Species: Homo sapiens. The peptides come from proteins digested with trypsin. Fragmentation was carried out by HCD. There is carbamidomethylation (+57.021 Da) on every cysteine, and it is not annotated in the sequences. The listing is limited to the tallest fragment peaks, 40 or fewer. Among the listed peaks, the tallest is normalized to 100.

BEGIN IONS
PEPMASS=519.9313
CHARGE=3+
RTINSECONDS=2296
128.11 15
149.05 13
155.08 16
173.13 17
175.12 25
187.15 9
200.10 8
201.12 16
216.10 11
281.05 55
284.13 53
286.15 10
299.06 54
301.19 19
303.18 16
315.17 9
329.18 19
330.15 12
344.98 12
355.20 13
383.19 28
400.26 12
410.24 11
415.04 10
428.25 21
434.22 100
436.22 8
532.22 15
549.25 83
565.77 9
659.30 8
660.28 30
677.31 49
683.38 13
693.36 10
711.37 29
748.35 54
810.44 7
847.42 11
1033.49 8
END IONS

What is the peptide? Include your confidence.
VTGGIPGEVAQDMQR
Match probability: 99%
Alternatives: nothing close

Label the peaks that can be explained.
155.08 int. PG
173.13 a_2
175.12 y_1
200.10 int. AQ
201.12 b_2
216.10 int. TGG
284.13 int. PGE
286.15 y_2-NH3
303.18 y_2
315.17 b_4
329.18 int. TGGI
330.15 y_5-H2O^2+
383.19 int. PGEV
400.26 a_5
410.24 b_5-H2O
428.25 b_5
434.22 y_3
532.22 y_4-NH3
549.25 y_4
565.77 y_10^2+
659.30 y_5-H2O
660.28 y_5-NH3
677.31 y_5
683.38 a_8
693.36 b_8-H2O
711.37 b_8
748.35 y_6
810.44 b_9
847.42 y_7
1033.49 y_9

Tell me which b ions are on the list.
b2, b4, b5, b8 and b9.

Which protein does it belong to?
Arf-GAP with SH3 domain, ANK repeat and PH domain-containing protein 3 (ASAP3, Q8TDY4), residues 170 to 184.

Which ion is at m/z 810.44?
m/z 810.44 represents b_9, namely the first 9 residues (VTGGIPGEV), charge 1+.